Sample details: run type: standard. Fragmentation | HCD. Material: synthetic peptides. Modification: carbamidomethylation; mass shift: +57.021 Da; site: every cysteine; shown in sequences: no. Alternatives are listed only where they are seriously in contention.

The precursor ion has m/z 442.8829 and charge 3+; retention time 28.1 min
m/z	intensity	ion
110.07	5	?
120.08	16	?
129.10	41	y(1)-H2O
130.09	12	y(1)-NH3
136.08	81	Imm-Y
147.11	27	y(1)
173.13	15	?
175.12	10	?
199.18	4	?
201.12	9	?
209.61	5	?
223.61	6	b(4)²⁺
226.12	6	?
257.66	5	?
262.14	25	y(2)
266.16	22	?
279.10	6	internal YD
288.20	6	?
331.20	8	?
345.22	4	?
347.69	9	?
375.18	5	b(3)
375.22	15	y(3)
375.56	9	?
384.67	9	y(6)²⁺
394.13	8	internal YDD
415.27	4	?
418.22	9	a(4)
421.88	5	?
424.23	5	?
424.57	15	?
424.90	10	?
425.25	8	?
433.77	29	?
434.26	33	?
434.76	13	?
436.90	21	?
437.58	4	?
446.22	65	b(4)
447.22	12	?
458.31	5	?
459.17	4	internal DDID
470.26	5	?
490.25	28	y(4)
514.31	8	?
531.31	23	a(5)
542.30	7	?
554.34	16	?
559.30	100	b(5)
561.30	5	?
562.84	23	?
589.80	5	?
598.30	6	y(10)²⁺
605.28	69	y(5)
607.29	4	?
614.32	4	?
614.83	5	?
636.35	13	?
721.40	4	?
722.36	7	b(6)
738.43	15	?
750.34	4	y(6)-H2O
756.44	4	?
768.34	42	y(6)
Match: MRSALYDDIDK (confidence 99%)
Mass error: -1.3 ppm